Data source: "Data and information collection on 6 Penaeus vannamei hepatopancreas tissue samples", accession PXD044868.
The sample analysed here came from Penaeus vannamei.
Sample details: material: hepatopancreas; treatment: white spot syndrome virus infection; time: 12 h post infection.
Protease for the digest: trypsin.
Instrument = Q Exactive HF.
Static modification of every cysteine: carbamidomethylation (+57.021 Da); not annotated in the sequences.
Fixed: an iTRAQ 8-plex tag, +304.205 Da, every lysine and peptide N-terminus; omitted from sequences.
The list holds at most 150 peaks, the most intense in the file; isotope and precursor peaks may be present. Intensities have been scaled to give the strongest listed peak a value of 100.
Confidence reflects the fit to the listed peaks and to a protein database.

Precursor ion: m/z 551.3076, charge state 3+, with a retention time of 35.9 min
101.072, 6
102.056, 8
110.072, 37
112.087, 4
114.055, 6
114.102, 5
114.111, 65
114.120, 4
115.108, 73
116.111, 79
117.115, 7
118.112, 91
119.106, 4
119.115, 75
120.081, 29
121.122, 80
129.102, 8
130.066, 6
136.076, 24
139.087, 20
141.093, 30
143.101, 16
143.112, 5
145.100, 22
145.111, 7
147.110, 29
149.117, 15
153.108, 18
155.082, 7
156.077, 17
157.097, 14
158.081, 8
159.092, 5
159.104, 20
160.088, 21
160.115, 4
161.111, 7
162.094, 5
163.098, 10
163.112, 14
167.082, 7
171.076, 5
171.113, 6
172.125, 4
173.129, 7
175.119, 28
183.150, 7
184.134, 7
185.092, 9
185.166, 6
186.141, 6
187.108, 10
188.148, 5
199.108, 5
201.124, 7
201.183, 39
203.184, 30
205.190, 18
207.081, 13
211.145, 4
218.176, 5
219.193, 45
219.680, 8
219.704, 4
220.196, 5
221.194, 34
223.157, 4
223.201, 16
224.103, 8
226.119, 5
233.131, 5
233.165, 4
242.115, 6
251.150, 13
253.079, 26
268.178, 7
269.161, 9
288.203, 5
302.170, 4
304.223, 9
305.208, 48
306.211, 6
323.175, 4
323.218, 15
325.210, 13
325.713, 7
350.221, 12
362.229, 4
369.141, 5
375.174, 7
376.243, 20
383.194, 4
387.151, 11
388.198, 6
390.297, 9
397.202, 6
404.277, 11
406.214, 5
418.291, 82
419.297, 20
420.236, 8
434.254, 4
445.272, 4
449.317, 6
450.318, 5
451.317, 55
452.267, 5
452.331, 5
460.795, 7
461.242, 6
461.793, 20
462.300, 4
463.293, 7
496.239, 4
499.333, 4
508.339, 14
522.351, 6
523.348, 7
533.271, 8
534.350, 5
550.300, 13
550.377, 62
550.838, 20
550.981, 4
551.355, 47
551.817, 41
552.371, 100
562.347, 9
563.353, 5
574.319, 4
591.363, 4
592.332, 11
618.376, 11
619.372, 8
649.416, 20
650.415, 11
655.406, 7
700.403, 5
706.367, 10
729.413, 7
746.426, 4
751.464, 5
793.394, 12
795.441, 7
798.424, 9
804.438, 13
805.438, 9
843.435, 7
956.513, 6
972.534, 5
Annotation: 156.077 (y1 +H), 269.161 (y2 +L), 406.214 (y3 +H), 618.376 (y5 +LV), 746.426 (y6 +Q), 376.243 (b1 +A), 592.332 (b3 +SE), 706.367 (b4 +N), 793.394 (b5 +S), 251.150 (y2-H2O), 729.413 (y6-NH3), 445.272 (b2-H2O), 574.319 (b3-H2O), 101.072 (imm(Q)), 102.056 (imm(E)), 110.072 (imm(H)), 114.102 (reporter), 114.111 (reporter), 114.120 (reporter), 115.108 (reporter), 116.111 (reporter), 117.115 (reporter), 118.112 (reporter), 119.106 (reporter), 119.115 (reporter), 121.122 (reporter)
Proposed peptide: ASENSLQLVHLH
Est. probability: 0.70
Measured neutral mass: 1650.901 Da